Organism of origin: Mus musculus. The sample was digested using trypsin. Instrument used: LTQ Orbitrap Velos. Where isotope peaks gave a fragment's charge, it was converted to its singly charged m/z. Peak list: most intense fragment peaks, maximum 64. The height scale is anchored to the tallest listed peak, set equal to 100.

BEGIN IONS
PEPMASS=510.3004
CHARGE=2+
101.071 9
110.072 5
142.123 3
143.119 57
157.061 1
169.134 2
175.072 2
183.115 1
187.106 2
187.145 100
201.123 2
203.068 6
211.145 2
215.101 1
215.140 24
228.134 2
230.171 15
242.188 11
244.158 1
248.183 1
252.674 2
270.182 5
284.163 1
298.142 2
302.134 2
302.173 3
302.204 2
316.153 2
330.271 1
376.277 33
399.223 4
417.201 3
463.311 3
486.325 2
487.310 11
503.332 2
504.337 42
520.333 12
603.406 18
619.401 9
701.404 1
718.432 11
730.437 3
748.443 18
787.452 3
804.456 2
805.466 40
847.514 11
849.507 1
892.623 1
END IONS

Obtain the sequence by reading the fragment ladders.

Precursor at m/z 510.3004 and 2+, hence neutral mass 1018.586 Da.

y ladder as read from the C-terminus, with water plus a proton (19.018) as the base:
y1 376.277: +357.259 = K(+229.16)
y2 504.337: +128.060 = Q
y3 603.406: +99.069 = V
y4 718.432: +115.026 = D
y5 805.466: +87.034 = S
Delta mass, final y ion to intact peptide (MH+): 214.13 = a gap that may be L/I + T (this step gives no order)

Series: b; read from: N-terminus; start: a proton (1.007):
b2 215.140: +214.133 = a gap that may be L/I + T (this step gives no order)
b3 302.173: +87.033 = S
b4 417.201: +115.028 = D
Remaining mass between the last b ion and MH+ - H2O: 584.38 = a gap (residues unknown)

Sequence with mass gaps: [214.133]SDVQK[TMT6plex].

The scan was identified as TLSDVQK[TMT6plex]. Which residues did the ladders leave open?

TL accounts for the 214.133 gap (calc. 214.132).
Calculated mass 1018.586 Da; observed 1018.586 Da.

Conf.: very high, 99%
Fragment annotation: 376.277 = y1, 504.337 = y2, 603.406 = y3, 718.432 = y4, 805.466 = y5, 215.140 = b2, 302.173 = b3, 417.201 = b4, 486.325 = y2-H2O, 487.310 = y2-NH3, 701.404 = y4-NH3, 787.452 = y5-H2O, 284.163 = b3-H2O, 187.145 = a2, 175.072 = int. SD-CO, 183.115 = int. LS-H2O, 201.123 = int. LS, 203.068 = int. SD, 228.134 = int. VQ, 298.142 = int. LSD-H2O, 302.134 = int. SDV, 316.153 = int. LSD, 101.071 = Imm-Q, 230.171 = cleaved tag